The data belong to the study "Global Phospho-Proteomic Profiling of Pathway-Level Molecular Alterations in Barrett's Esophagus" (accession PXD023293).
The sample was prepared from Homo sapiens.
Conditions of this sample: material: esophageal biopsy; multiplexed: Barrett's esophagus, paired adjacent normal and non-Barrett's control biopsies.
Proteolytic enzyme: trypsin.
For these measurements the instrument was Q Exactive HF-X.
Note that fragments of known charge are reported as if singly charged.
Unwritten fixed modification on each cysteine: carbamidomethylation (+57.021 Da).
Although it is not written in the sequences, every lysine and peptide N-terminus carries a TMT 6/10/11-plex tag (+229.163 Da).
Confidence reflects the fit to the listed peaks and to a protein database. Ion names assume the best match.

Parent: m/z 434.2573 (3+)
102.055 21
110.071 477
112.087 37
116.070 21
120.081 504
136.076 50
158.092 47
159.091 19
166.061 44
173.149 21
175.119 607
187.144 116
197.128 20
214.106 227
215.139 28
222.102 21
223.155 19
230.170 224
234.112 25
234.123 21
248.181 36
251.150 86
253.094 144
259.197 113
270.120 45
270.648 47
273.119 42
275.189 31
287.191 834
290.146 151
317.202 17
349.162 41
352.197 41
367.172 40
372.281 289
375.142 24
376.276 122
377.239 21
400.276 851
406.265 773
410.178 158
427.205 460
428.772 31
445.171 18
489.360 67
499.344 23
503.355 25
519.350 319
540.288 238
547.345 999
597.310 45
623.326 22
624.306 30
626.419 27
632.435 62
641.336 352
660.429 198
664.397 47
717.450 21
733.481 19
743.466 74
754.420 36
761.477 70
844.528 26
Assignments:
175.119,y_1
290.146,y_2
427.205,y_3
214.106,y_3++
540.288,y_4
270.648,y_4++
641.336,y_5
754.420,y_6
287.191,b_1
400.276,b_2
547.345,b_3
660.429,b_4
761.477,b_5
158.092,y_1-NH3
273.119,y_2-NH3
410.178,y_3-NH3
623.326,y_5-H2O
624.306,y_5-NH3
743.466,b_5-H2O
259.197,a_1
372.281,a_2
519.350,a_3
632.435,a_4
733.481,a_5
187.144,int IT-CO
197.128,int IT-H2O
215.139,int IT
223.155,int IH-CO
251.150,int IH
253.094,int HD
352.197,int TIH
110.071,imm(H)
112.087,imm(R-NH3)
120.081,imm(F)
230.170,cleaved tag
Best hit: GLFITIHDR
Assignment confidence: 99%
Elemental formula: C57[13C]4H98N15[15N]O15 | Explained intensity: 82% | Cleavages seen: 8 of 8 | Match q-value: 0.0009 | Source protein: NADP-dependent malic enzyme (ME1, P48163) | Location: 122-130 | Observed mass: 1299.750 Da | Stretches of unproven order: none